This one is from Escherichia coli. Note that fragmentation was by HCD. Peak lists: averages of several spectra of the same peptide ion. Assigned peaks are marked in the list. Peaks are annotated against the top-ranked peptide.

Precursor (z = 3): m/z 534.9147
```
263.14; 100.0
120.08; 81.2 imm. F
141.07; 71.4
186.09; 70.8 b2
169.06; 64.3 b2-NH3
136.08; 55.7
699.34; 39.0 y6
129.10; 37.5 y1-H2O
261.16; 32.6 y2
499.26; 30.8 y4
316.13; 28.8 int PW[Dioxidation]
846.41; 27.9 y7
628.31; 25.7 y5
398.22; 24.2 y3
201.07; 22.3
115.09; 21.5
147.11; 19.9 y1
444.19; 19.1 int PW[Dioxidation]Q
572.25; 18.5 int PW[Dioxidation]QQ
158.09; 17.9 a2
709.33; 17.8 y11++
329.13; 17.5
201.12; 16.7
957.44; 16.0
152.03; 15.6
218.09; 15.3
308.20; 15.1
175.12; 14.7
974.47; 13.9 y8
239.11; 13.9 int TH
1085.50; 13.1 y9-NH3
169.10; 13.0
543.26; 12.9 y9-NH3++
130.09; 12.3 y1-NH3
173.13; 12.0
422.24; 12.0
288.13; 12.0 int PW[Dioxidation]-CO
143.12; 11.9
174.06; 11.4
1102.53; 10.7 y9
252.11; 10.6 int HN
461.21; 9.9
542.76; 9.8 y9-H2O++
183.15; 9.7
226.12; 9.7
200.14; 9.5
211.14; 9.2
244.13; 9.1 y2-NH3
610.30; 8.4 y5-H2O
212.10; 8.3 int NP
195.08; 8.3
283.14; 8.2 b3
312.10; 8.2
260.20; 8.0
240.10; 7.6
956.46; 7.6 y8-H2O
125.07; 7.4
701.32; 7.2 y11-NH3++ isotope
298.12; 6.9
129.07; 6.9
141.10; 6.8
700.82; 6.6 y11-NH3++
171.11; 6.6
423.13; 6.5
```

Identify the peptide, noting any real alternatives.
ANPW[Dioxidation]QQFAETHNK - 99%

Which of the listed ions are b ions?
b2 and b3.

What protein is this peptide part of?
Small ribosomal subunit protein bS1 (rpsA, P0AG67), residues 351 to 363.

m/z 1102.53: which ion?
For m/z 1102.53, the assignment is y9: the last 9 residues (QQFAETHNK), charge 1+.